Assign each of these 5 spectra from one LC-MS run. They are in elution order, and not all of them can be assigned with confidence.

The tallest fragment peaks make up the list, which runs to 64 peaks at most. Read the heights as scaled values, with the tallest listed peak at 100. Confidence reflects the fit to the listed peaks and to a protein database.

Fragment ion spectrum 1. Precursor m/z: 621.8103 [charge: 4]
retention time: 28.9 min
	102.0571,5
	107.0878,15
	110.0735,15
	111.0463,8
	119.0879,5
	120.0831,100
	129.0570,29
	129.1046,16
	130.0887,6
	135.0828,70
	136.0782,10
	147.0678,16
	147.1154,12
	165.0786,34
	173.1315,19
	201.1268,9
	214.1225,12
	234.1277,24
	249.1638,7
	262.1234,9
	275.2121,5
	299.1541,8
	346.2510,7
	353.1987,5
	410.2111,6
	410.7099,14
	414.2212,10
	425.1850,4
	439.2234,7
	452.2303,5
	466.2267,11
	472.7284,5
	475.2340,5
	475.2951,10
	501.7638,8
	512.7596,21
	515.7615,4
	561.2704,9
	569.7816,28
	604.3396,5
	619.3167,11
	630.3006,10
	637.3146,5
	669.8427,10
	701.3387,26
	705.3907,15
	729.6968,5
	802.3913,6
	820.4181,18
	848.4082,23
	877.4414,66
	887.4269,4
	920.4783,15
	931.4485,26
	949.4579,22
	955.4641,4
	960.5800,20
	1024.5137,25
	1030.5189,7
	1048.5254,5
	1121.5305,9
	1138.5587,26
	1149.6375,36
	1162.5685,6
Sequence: [+42.0106]-KKLYHSEAFTVNFGDTEEAKK
Confidence: confident
Lower-ranked matches: n/a
Bonds covered: 13 of 20
Order not shown by the fragments: K1-Y4, H5-F9
Peaks accounted for: 120.0831 is imm(F) | 877.4414 is y8+ | 569.7816 is y10++ | 1138.5587 is y10+ | 1024.5137 is y9+ | 234.1277 is internal NF-CO | 512.7596 is y9++ | 173.1315 is internal TV-CO | 820.4181 is y7+ | 129.1046 is y1-H2O+ | 110.0735 is imm(H) | 705.3907 is y6+ | 410.7099 is y7++ | 147.1154 is y1+ | 214.1225 is internal VN | 619.3167 is y11++ | 414.2212 is internal LYH | 669.8427 is y12++ | 475.2951 is y4+ | 136.0782 is imm(Y) | 561.2704 is y10-NH3++ | 1121.5305 is y10-NH3+ | 201.1268 is internal TV | 262.1234 is internal NF | 346.2510 is y3+ | 439.2234 is y8++ | 130.0887 is y1-NH3+ | 604.3396 is y5+ | 353.1987 is y6++ | 275.2121 is y2+ | 102.0571 is imm(E) | 637.3146 is y17+++ | 425.1850 is internal HSEA | 955.4641 is y17++

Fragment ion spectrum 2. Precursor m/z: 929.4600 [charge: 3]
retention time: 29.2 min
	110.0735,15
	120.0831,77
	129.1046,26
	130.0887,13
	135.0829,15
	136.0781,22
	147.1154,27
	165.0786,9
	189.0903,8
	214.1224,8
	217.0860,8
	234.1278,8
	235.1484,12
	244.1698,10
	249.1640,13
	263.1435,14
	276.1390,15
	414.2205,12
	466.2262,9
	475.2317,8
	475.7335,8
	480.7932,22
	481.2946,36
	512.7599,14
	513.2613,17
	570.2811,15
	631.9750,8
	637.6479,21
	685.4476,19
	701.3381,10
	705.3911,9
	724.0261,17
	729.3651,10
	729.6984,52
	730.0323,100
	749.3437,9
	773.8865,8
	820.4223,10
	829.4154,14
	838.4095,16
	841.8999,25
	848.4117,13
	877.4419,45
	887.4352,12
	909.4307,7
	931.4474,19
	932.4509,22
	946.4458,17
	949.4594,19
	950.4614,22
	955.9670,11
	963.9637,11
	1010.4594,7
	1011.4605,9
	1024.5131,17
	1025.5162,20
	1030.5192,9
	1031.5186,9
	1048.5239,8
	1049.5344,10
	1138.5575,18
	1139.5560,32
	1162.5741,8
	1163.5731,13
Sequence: EDVKKLYHSEAFTVN[+0.9840]FGDTEEAKK
Confidence: possible
Lower-ranked matches: EDVKKLYHSEAFTVNFGDTEEAKK picked at isotope +1 [unlikely]
Either deamidation, or the instrument picked a heavier isotope.
Peaks accounted for, taking the likeliest candidate: 120.0831 is imm(F) | 877.4419 is y8+ | 147.1154 is y1+ | 129.1046 is y1-H2O+ | 136.0781 is imm(Y) | 1025.5162 is y9+ iso1 | 1024.5131 is y9+ | 513.2613 is y9++ iso1 | 110.0735 is imm(H) | 512.7599 is y9++ | 130.0887 is y1-NH3+ | 887.4352 is y16++ | 414.2205 is internal LYH | 955.9670 is y17++ | 820.4223 is y7+ | 705.3911 is y6+ | 217.0860 is a2+

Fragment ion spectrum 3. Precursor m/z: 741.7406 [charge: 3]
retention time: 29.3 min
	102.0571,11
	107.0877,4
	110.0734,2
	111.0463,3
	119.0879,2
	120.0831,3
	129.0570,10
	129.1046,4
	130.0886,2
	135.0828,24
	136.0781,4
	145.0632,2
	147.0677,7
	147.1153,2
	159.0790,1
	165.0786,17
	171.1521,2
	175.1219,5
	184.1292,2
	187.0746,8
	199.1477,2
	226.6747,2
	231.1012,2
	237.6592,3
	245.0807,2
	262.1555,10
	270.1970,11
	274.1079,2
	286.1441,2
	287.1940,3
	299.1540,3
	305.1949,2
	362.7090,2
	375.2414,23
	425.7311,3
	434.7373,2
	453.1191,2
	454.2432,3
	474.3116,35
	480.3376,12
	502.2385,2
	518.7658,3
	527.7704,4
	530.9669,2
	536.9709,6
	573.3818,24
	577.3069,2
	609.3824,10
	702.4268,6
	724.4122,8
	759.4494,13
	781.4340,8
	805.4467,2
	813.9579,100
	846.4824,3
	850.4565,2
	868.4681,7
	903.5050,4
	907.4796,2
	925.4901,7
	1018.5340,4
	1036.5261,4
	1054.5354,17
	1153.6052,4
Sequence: [+42.0106]-PESLKRIPIEDGSGEVVLSR
Confidence: confident
Lower-ranked matches: n/a
Bonds covered: 11 of 19
Order not shown by the fragments: P1-K5, R6-E10
Peaks accounted for: 813.9579 is y15++ | 474.3116 is y4+ | 573.3818 is y5+ | 375.2414 is y3+ | 759.4494 is y7+ | 480.3376 is internal RIPI | 270.1970 is internal RI | 102.0571 is imm(E) | 262.1555 is y2+ | 187.0746 is internal GE | 702.4268 is y6+ | 175.1219 is y1+ | 903.5050 is y9+ | 1018.5340 is y10+ | 846.4824 is y8+ | 287.1940 is y5++ | 237.6592 is y4++ | 199.1477 is internal VV | 171.1521 is internal VV-CO | 274.1079 is internal SGE | 805.4467 is y15-NH3++ | 145.0632 is internal GS | 245.0807 is internal ED | 286.1441 is internal GEV | 159.0790 is internal GE-CO

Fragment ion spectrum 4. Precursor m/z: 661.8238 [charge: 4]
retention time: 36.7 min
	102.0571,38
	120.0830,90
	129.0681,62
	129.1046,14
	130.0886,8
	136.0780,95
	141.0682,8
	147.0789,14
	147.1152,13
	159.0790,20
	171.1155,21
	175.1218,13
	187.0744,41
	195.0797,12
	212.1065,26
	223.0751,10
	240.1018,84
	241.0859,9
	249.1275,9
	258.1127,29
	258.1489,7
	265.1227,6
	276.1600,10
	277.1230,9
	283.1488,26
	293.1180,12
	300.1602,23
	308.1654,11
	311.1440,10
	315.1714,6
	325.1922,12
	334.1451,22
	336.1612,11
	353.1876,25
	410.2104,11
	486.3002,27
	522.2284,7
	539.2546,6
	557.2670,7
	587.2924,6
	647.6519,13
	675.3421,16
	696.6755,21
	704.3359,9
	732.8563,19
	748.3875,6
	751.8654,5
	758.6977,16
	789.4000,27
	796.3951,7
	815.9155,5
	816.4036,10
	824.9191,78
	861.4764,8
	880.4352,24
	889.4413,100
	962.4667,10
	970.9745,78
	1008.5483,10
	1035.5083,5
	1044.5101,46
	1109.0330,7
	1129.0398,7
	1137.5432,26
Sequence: EQLGEFYEALDC[+57.0215]LRIPKSDVVY
Confidence: possible
Lower-ranked matches: n/a
Peaks accounted for: 889.4413 is y15++ | 136.0780 is imm(Y) | 120.0830 is imm(F) | 970.9745 is y16++ | 824.9191 is y14++ | 1044.5101 is y17++ | 789.4000 is y7-H2O+ | 1137.5432 is y19++ | 880.4352 is y15-H2O++ | 696.6755 is y17+++ | 732.8563 is y12++ | 758.6977 is y19+++ | 647.6519 is y16+++ | 962.4667 is y16-NH3++ | 816.4036 is y14-NH3++ | 1129.0398 is y19-NH3++ | 796.3951 is y20+++ | 1109.0330 is y18++ | 815.9155 is y14-H2O++ | 1035.5083 is y17-H2O++

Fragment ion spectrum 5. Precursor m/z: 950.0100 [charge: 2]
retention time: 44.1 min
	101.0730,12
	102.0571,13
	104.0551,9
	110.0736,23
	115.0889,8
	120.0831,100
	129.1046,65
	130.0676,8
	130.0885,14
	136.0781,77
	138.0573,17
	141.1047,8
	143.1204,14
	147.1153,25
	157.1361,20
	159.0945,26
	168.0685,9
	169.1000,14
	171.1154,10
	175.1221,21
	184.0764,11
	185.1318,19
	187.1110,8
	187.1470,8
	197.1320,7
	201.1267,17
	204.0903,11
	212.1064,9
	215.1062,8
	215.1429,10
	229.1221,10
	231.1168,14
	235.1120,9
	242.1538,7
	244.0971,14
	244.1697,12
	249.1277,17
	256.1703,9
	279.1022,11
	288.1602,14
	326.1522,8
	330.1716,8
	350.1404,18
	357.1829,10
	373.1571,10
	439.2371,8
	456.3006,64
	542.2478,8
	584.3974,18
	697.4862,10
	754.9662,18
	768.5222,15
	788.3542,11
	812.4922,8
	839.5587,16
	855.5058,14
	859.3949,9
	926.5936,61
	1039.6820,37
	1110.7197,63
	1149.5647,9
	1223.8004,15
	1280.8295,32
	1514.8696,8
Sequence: [+42.0106]-M[+15.9949]SGGPMGLAISAALKPALR
Confidence: confident
Lower-ranked matches: n/a
Bonds covered: 13 of 18
Order not shown by the fragments: S2-G4, P5-M6, P16-L18
Peaks accounted for: 456.3006 is y4+ | 1110.7197 is y11+ | 926.5936 is y9+ | 1039.6820 is y10+ | 1280.8295 is y13+ | 175.1221 is y1+ | 584.3974 is y5+ | 754.9662 is y15++ | 839.5587 is y8+ | 1223.8004 is y12+ | 768.5222 is y7+ | 855.5058 is y18++ | 697.4862 is y6+ | 104.0551 is imm(M) | 256.1703 is internal AAL | 212.1064 is internal GGP | 242.1538 is internal GLA

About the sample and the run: Sample from Homo sapiens. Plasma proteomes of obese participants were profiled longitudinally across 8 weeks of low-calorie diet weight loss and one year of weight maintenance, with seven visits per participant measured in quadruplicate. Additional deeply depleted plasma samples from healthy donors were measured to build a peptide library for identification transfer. Sample conditions: material: blood plasma; clinical group: obesity; extract: undepleted plasma digest. The fragmentation method was HCD.